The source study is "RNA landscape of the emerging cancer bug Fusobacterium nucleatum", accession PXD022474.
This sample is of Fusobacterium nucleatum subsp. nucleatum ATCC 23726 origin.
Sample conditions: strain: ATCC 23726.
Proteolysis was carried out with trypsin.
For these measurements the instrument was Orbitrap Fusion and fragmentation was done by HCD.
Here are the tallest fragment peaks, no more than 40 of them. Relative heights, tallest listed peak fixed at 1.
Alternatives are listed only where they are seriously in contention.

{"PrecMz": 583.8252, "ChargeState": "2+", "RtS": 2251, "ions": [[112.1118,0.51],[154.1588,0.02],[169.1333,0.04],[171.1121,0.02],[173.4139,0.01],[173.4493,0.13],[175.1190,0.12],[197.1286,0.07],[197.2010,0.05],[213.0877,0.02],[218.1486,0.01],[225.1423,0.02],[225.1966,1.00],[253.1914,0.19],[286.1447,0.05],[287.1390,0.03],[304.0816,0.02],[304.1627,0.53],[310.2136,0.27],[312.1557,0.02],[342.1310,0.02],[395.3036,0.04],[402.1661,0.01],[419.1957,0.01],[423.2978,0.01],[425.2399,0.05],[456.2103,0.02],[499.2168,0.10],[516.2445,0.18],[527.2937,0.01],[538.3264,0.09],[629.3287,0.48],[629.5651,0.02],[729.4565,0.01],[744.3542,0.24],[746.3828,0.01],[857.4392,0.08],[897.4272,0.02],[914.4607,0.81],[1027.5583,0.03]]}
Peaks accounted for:
y1 +R 175.1190
y2 +E 304.1627
y3 +D 419.1957
y4 +P 516.2445
y5 +L 629.3287
y6 +D 744.3542
y7 +L 857.4392
y8 +G 914.4607
b2 +(+26)-LL 253.1914
b3 +G 310.2136
b4 +L 423.2978
b5 +D 538.3264
y2-NH3 287.1390
y3-NH3 402.1661
y4-NH3 499.2168
y8-NH3 897.4272
a1 112.1118
a2 225.1966
a4 395.3036
int LG 171.1121
int PD 213.0877
int PDE 342.1310
Peptide: (+26)-LLGLDLPDER
Reliability: 0.85
Not ruled out: something unlisted 0.15
Precursor mass error: +1.3 ppm
Matched intensity: 89%
Bond coverage: 8 of 9
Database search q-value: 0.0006
Protein match: Metallo-beta-lactamase domain protein (fprA, D5RFV7)